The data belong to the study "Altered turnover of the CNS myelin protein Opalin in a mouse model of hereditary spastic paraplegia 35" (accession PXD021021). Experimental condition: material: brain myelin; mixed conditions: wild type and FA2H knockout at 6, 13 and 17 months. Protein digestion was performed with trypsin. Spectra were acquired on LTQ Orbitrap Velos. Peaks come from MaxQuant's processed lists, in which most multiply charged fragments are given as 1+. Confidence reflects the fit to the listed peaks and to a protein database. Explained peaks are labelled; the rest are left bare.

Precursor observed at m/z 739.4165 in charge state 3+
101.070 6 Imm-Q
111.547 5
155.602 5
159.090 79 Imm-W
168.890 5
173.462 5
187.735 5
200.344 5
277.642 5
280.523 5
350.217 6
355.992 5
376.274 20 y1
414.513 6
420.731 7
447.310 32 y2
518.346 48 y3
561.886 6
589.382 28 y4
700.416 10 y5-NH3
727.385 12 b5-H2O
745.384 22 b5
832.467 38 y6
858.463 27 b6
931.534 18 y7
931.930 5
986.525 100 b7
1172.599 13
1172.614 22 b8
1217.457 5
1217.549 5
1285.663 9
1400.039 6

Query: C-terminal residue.
Lysine, written K.

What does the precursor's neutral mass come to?
The calculation (m/z − 1.00728) × 3 returns 2215.228 Da.

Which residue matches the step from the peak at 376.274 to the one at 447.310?
The match is alanine (A): gap 71.036, residue mass 71.037.

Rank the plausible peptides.
[TMT6plex]-LDEGTIQWIVDQAAAK[TMT6plex]
Posterior probability: 0.99

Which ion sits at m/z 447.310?
That peak, m/z 447.310, is y2: the last 2 residues (AK), charge 1+.